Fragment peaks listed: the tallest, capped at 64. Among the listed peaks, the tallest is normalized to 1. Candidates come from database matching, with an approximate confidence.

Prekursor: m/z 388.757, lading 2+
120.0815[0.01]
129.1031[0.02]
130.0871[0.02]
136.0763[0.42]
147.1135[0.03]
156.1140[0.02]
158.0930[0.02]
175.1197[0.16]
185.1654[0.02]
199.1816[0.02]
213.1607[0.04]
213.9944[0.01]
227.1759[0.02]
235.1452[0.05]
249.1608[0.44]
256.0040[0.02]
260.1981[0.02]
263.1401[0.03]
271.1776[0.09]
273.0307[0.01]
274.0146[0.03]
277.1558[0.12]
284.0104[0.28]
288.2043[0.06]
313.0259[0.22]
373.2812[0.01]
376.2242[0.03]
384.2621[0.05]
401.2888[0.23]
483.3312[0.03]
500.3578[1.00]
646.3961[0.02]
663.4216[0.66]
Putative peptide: IYVLLR
Probability correct: 0.80
Competing matches: LYVLLR, 0.10; IYVILR, 0.10
Precursor neutral mass: 775.499 Da
Ion assignments under the best match:
120.0815[0.01] <?>
129.1031[0.02] <?>
130.0871[0.02] <?>
136.0763[0.42] <imm. Y>
147.1135[0.03] <?>
156.1140[0.02] <?>
158.0930[0.02] <y1-NH3+>
175.1197[0.16] <y1+>
185.1654[0.02] <internal VL-CO>
199.1816[0.02] <internal LL-CO>
213.1607[0.04] <internal VL>
213.9944[0.01] <?>
227.1759[0.02] <internal LL>
235.1452[0.05] <internal YV-CO>
249.1608[0.44] <a2+>
256.0040[0.02] <?>
260.1981[0.02] <?>
263.1401[0.03] <internal YV>
271.1776[0.09] <y2-NH3+>
273.0307[0.01] <?>
274.0146[0.03] <?>
277.1558[0.12] <b2+>
284.0104[0.28] <?>
288.2043[0.06] <y2+>
313.0259[0.22] <?>
373.2812[0.01] <?>
376.2242[0.03] <b3+>
384.2621[0.05] <y3-NH3+>
401.2888[0.23] <y3+>
483.3312[0.03] <y4-NH3+>
500.3578[1.00] <y4+>
646.3961[0.02] <y5-NH3+>
663.4216[0.66] <y5+>

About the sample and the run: The biological material was derived from Homo sapiens. The proteins were cleaved with trypsin. Frag. method: HCD.